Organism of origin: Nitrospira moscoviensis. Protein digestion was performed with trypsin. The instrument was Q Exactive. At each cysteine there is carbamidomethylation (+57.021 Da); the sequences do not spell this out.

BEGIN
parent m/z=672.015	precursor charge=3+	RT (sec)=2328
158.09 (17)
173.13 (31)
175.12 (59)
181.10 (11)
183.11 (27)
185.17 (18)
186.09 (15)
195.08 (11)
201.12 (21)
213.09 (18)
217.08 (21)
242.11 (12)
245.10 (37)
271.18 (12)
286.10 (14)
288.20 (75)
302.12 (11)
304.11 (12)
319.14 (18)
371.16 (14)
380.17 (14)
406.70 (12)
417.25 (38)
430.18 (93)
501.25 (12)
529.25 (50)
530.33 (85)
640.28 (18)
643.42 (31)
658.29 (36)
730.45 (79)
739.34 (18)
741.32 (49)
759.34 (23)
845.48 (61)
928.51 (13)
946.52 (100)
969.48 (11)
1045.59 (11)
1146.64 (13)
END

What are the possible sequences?
[-17.0265]-QVPM[+15.9949]GQVETVTDSLIELR
Estimated confidence: 0.99

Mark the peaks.
y1	175.12
y2	288.20
y3	417.25
y4	530.33
y5	643.42
y6	730.45
y7	845.48
y8	946.52
y9	1045.59
y10	1146.64
b6	640.28
b7	739.34
y1-NH3	158.09
y2-NH3	271.18
y8-H2O	928.51
a2	183.11
TV-CO internal	173.13
GQ internal	186.09
TV internal	201.12
TD internal	217.08
PM[+15.9949] internal	245.10
TDS-H2O internal	286.10
PM[+15.9949]G internal	302.12
TDS internal	304.11
PM[+15.9949]GQ internal	430.18
PM[+15.9949]GQV internal	529.25
PM[+15.9949]GQVE internal	658.29

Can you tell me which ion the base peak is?
m/z 946.52 represents y8, namely the last 8 residues (TDSLIELR), charge 1+.